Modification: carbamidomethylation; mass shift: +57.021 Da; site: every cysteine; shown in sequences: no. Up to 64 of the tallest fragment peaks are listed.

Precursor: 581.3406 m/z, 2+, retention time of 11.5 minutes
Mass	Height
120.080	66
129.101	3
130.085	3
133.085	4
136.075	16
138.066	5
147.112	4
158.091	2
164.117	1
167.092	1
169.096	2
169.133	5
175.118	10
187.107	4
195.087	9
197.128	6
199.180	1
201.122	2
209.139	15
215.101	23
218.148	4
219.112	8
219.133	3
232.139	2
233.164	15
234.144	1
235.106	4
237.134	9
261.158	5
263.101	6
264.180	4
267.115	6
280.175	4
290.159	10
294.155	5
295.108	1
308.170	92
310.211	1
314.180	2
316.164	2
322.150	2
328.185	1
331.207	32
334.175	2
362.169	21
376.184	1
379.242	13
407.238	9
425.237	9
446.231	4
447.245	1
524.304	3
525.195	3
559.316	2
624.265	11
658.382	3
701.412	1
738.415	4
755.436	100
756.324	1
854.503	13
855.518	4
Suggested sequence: LGHVPVLDVGR 0.99
Mods: none
Molecular formula: C52H88N16O14
Monoisotopic mass: 1160.6666 Da
Mass error: +0.0 ppm
Intensity explained: 65%
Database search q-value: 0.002
Peptide ends: one end was not made by the enzyme
Residues whose order the peaks leave open: L1-H3
Ions assigned: 175.118 is y1; 232.139 is y2; 331.207 is y3; 446.231 is y4; 559.316 is y5; 658.382 is y6; 755.436 is y7; 854.503 is y8; 308.170 is b3; 407.238 is b4; 158.091 is y1-17; 314.180 is y3-17; 738.415 is y7-17; 290.159 is b3-18; 280.175 is a3; 379.242 is a4; 167.092 is internal-GH-28; 169.133 is internal-VP-28; 187.107 is internal-DV-28; 195.087 is internal-GH; 197.128 is internal-VP; 209.139 is internal-HV-28; 215.101 is internal-DV; 237.134 is internal-HV; 294.155 is internal-GHV; 310.211 is internal-PVL; 328.185 is internal-VLD; 425.237 is internal-PVLD; 524.304 is internal-PVLDV

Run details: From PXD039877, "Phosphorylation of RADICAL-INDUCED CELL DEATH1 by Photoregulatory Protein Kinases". Sample organism: Arabidopsis thaliana. Experimental condition: material: recombinant GST-RCD1 protein; extract: TiO2 phosphopeptide enrichment. Proteolysis was carried out with trypsin. Acquired on Q Exactive HF with HCD.